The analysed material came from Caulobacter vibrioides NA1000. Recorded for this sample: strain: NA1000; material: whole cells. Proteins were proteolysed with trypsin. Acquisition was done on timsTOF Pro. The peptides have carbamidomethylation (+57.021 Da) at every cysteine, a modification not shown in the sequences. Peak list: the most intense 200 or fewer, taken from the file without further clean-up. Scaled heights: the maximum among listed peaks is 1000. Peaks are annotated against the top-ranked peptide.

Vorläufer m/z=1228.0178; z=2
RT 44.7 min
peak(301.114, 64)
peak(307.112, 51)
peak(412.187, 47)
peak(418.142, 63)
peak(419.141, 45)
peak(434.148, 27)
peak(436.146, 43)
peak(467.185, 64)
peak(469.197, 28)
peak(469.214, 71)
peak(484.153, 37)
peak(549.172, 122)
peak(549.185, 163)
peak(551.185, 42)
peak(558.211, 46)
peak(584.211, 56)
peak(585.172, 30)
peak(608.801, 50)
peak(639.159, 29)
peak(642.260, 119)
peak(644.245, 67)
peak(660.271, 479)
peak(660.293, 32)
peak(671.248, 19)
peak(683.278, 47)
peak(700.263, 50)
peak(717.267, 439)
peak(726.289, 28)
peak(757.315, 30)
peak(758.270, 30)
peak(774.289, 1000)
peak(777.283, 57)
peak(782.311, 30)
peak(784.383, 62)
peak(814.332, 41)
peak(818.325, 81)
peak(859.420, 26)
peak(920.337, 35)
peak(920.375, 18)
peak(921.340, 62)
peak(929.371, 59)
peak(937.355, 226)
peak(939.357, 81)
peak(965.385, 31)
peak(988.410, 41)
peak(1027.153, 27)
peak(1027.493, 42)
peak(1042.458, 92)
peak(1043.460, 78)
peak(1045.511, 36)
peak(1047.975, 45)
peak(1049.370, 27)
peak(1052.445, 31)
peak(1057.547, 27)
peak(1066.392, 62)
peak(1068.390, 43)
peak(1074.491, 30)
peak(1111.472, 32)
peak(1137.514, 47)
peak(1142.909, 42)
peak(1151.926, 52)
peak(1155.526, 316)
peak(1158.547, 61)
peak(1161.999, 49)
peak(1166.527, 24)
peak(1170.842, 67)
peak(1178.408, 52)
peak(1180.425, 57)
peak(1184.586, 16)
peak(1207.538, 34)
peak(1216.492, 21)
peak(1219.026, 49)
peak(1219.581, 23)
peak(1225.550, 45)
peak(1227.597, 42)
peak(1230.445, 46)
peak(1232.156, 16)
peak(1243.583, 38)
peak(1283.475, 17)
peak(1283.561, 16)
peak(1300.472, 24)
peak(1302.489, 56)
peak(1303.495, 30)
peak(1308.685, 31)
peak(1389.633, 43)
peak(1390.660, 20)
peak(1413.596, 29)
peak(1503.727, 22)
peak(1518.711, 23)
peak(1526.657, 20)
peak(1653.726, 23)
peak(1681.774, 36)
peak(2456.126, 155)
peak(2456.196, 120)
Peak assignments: 301.114 [int. DAN] | 418.142 [int. ECQ] | 434.148 [y4] | 549.185 [y5] | 642.260 [b5-H2O] | 660.271 [b5] | 717.267 [y7] | 757.315 [b6] | 774.289 [y8] | 814.332 [b7] | 920.337 [y9-NH3] | 929.371 [b8] | 937.355 [y9] | 1042.458 [b9] | 1043.460 [b9 13C] | 1049.370 [y10-NH3] | 1066.392 [y10] | 1137.514 [b10-H2O] | 1155.526 [b10] | 1219.026 [p-H2O(2+)] | 1225.550 [b11-NH3] | 1283.475 [y12-NH3] | 1300.472 [y12] | 1389.633 [b12] | 1413.596 [y13] | 1526.657 [y14] | 1681.774 [b14]
Candidates:
1) ELECQPGDLLSFEYGPADANDD: 99%
Mods: only the fixed ones
Formula: C104H151N25O42S
Precursor mass error: +1.7 ppm
Matched intensity: 55%
From protein: Cro/CI-family transcriptional regulator (CCNA_00149, A0A0H3C636)
Position in protein: 54-75
Precursor neutral mass: 2454.021 Da